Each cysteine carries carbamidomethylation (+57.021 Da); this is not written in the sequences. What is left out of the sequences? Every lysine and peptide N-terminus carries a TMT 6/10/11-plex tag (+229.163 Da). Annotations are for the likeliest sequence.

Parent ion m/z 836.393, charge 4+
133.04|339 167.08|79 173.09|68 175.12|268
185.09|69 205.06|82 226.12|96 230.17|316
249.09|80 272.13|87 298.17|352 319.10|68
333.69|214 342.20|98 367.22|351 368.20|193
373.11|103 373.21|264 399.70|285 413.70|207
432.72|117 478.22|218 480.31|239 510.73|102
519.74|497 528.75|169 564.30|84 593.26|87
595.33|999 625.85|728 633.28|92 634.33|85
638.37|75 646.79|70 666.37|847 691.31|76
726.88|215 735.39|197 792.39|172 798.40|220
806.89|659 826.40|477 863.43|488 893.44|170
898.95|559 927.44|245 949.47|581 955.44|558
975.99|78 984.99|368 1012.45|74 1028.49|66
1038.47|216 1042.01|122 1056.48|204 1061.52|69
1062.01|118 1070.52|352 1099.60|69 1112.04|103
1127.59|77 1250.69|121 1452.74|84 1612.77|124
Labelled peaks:
y1 175.12
y5 634.33
y7 792.39
y8 893.44
y9 1250.69
y9 2+ 625.85
y11 1452.74
y11 2+ 726.88
y12 1612.77
y12 2+ 806.89
y13 2+ 863.43
y14 2+ 898.95
y15 2+ 949.47
y16 2+ 984.99
y17 2+ 1042.01
y18 2+ 1070.52
b1 367.22
b2 480.31
b3 595.33
b3 2+ 298.17
b4 666.37
b4 2+ 333.69
b5 826.40
b5 2+ 413.70
b6 955.44
b6 2+ 478.22
b7 1056.48
b7 2+ 528.75
y2-NH3 272.13
y16-H2O 2+ 975.99
y18-H2O 2+ 1061.52
y18-NH3 2+ 1062.01
b7-H2O 1038.47
b7-H2O 2+ 519.74
b8-H2O 2+ 593.26
a4 638.37
a5 798.40
a6 927.44
a7 1028.49
internal-AT 173.09
internal-M(+15.99)G 205.06
internal-TM(+15.99) 249.09
internal-M(+15.99)GN 319.10
imm C(cam) 133.04
intact tag 230.17
ID: HLDACETM(+15.99)GNATAICSDKTGTLTMNR
ID confidence: confident, 99%
Other possibilities: n/a
Calculated monoisotopic mass: 3341.5878 Da
Cleavages seen: 20 of 25
Observed mass: 3341.543 Da
Order taken from the database: S16-D17, G20-T21, L22-N25

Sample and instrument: The sample derives from Mus musculus. Recorded for this sample: run type: fraction series; material: striatum; mixed conditions: vehicle + L-dopa and sitagliptin + L-dopa; fraction: fraction 01. Cleavage enzyme: trypsin. Spectra were recorded on Orbitrap Exploris 240 using HCD fragmentation.